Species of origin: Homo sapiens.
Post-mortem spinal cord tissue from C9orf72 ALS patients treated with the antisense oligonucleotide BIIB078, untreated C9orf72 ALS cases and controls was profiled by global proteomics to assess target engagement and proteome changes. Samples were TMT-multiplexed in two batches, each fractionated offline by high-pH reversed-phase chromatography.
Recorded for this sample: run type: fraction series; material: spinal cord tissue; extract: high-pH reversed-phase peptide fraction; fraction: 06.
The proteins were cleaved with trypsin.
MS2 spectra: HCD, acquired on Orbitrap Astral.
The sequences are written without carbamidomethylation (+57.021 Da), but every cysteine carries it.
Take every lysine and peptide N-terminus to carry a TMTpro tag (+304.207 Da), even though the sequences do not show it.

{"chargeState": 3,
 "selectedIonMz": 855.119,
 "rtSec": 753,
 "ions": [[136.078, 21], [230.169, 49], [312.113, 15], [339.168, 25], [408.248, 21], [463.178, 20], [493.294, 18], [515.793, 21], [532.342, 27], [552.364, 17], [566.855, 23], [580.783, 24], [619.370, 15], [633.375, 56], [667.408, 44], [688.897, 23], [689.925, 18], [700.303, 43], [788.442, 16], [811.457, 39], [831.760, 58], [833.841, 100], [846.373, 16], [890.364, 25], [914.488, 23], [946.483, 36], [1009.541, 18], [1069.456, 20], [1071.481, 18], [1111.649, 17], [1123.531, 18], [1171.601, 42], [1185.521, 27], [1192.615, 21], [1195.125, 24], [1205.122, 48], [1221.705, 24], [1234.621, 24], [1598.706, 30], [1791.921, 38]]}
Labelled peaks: 633.375 (b5++); 700.303 (y5); 811.457 (b8++); 1598.706 (y12); 1185.521 (y9); 1195.125 (b14++); 136.078 (immonium Y); 689.925 (b6++); 1071.481 (y8)
Call: KLDNWLNELETYCTR - near certain, 99%
Elemental formula: C101[13C]14H181N25[15N]4O34S; Monoisotopic mass: 2562.3398 Da; Explained intensity: 24%; Bonds covered: 7 of 14; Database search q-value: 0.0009; Species: Homo sapiens; Precursor neutral mass: 2562.335 Da; Specificity: one end was not made by the enzyme; Order not shown by the fragments: K1-D3, N4-W5, L9-E10, T11-T14